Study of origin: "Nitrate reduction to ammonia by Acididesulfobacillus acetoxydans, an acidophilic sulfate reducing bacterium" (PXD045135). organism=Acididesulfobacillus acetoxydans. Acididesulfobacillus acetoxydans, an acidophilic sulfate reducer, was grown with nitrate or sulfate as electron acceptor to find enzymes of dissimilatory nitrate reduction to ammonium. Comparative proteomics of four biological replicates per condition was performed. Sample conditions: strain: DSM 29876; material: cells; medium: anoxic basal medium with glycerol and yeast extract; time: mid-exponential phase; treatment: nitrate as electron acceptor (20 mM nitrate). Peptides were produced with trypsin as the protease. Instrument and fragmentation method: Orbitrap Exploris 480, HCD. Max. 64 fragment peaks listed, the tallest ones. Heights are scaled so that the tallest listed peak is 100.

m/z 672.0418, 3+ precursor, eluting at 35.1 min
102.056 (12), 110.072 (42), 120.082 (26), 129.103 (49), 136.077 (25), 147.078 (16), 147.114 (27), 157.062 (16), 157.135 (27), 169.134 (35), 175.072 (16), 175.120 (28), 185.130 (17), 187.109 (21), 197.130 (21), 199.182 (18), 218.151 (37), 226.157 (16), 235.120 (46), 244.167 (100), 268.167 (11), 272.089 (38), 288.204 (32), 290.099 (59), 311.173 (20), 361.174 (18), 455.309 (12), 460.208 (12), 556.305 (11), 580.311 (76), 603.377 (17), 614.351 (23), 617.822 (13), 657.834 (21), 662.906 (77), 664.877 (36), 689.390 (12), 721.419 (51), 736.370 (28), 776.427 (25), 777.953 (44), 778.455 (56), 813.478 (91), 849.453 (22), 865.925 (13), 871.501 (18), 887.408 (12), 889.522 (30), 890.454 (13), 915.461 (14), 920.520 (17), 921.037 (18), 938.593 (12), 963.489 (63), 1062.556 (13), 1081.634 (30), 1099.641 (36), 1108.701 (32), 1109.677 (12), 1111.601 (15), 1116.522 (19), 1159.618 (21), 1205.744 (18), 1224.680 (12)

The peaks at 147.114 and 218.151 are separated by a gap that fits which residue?
The spacing comes out at 71.037. That corresponds to alanine (A), residue mass 71.037.

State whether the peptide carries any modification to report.
No.

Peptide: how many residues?
Peptide length = 19 residues.

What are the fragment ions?
147.11,y1 +K
218.15,y2 +A
614.35,y11^2
664.88,y12^2 +T
721.42,y13^2 +I
777.95,y14^2 +L
813.48,y15^2 +A
920.52,y17^2 +DV
175.07,b2 +SS
290.10,b3 +D
460.21,b5 +VA
129.10,y1-H2O
157.06,b2-H2O
272.09,b3-H2O
147.08,a2
778.46,y14^2 13C

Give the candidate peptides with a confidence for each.
SSDVALITPLRDGMNLIAK
Assignment confidence: 0.99
Not ruled out: none
Likely also present: ALPVNLDFADIR, charge 2, m/z 672.38; its peaks: y1 175.12, b2 185.13, y2 288.20, y6 736.37, y7 849.45, y8 963.49, y10 1159.62